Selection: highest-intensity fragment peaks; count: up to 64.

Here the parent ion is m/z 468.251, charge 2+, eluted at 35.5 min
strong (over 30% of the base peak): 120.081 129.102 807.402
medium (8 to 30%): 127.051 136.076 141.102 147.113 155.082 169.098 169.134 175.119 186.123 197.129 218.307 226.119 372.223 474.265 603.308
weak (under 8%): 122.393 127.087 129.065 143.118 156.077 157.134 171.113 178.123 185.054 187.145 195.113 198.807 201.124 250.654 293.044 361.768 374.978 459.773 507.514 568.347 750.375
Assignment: KGFEIGER, 99%
Modified residues: none
Theoretical neutral mass: 934.4872 Da
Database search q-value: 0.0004
Fragment annotation: 120.081 = immonium F, 169.098 = b2-NH3, 175.119 = y1, 186.123 = b2, 474.265 = y4, 603.308 = y5, 750.375 = y6, 807.402 = y7

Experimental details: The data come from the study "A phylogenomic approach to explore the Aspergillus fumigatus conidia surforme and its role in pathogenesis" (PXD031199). Trypsin shaving of the conidial surface of four Aspergillus species (A. fumigatus, A. fischeri, A. oerlinghausenensis, A. lentulus) in resting and swollen (4 h germinated) conidia. The aim is to find surface proteins unique to A. fumigatus. Three biological replicates per species. Sample conditions: material: conidial surface peptides (trypsin shaving); medium: potato dextrose agar. Proteins were subjected to digestion with trypsin. These spectra were measured on Q Exactive HF.